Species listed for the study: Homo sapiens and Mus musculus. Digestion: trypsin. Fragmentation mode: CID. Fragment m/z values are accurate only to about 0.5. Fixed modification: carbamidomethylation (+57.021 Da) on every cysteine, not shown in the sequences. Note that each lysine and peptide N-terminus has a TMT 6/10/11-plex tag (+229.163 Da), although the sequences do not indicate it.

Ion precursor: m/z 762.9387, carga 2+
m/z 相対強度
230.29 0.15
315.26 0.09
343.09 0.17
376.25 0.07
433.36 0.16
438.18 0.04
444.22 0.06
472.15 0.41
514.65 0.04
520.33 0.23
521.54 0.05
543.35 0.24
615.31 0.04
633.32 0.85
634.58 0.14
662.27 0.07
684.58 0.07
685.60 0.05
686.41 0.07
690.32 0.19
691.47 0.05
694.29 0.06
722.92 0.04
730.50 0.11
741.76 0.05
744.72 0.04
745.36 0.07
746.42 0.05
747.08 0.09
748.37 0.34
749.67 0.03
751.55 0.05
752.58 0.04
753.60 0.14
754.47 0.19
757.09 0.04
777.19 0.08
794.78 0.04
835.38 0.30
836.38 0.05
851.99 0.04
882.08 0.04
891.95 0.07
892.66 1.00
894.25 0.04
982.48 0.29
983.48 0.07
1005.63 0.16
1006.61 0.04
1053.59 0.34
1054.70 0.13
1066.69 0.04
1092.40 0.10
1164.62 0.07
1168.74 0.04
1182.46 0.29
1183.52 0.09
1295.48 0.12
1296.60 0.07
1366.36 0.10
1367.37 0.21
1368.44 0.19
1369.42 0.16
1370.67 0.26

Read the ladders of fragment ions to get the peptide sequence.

Precursor neutral mass is 1523.863 Da (m/z 762.9387, charge state 2+).

y series, read from the C-terminus, beginning at water plus a proton (19.018):
y1 376.25: +357.23 = K(+229.16)
y2 433.36: +57.11 = G
y3 520.33: +86.97 = S
y4 633.32: +112.99 = L/I
y5 748.37: +115.05 = D
y6 835.38: +87.01 = S
y7 982.48: +147.10 = F
y8 1053.59: +71.11 = A
y9 1182.46: +128.87 = E
Remaining mass between the last y ion and MH+: 342.41 = L/I with the terminal +229.16

b series from the N-terminal end, starting value H+ (1.007):
b1 343.09: +342.08 = L/I with the terminal +229.16
b2 472.15: +129.06 = E
b3 543.35: +71.20 = A
b4 690.32: +146.97 = F
b5 777.19: +86.87 = S
b6 892.66: +115.47 = D
b7 1005.63: +112.97 = L/I
b8 1092.40: +86.77 = S
Step from the last b ion to MH+ less water: 414.46 = a gap, perhaps G + K(+229.16)

Match = LEAFSDLSGK, mass (calc.) = 1523.860 Da. The mass differences alone cannot distinguish L from I.

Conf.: high, 99%
Fragment annotation:
y1	376.25
y2	433.36
y3	520.33
y4	633.32
y5	748.37
y6	835.38
y7	982.48
y8	1053.59
y9	1182.46
b1	343.09
b2	472.15
b3	543.35
b4	690.32
b5	777.19
b6	892.66
b7	1005.63
b8	1092.40
y4-H2O	615.31
y5-H2O	730.50
y9-H2O	1164.62
a1	315.26
a2	444.22
a4	662.27
b4 iso1	691.47
y6 iso1	836.38
y7 iso1	983.48
b7 iso1	1006.61
y8 iso1	1054.70
y9 iso1	1183.52